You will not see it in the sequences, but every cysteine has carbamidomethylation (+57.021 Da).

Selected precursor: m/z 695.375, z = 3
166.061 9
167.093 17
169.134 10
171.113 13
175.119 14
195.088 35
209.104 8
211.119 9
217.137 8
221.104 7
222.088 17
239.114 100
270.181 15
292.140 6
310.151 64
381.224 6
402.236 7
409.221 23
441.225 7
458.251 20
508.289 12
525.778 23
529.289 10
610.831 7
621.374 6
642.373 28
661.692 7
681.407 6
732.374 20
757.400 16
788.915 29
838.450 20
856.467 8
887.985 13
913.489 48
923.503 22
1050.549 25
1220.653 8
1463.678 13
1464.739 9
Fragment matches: [(175.119, "y1 +R"), (458.251, "y3 +PW"), (529.289, "y4 +A"), (642.373, "y5 +L"), (757.400, "y6 +D"), (856.467, "y7 +V"), (913.489, "y8 +G"), (1050.549, "y9 +H"), (525.778, "y9 2+"), (1220.653, "y11 +GL"), (610.831, "y11 2+"), (732.374, "y14 2+ +GGE"), (788.915, "y15 2+ +L"), (838.450, "y16 2+ +V"), (887.985, "y17 2+ +V"), (923.503, "y18 2+ +A"), (661.692, "y19 3+ +H"), (239.114, "b2 +TH"), (310.151, "b3 +A"), (409.221, "b4 +V"), (508.289, "b5 +V"), (621.374, "b6 +L"), (441.225, "y3-NH3"), (221.104, "b2-H2O"), (292.140, "b3-H2O"), (211.119, "a2"), (381.224, "a4"), (167.093, "HG-CO internal"), (171.113, "AV internal"), (195.088, "HG internal"), (209.104, "HA internal"), (270.181, "AVV internal")]
Candidates, best first: {"THAVVLGGEGLHGVDLAPWR": "confident, 99%"}
Modifications: none; Chemical formula: C94H146N28O26; Share of listed intensity explained: 89%; Bonds covered: 15 of 19; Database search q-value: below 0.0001; Source protein: Non-ribosomal peptide synthetase (MXAN_4296, Q1D4F2)

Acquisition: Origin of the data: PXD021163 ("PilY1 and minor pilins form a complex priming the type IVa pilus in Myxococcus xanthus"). The sample under study is from Myxococcus xanthus DK 1622. The sample: strain: DK1622 derivative. The enzyme used for digestion was trypsin. Source instrument: Q Exactive.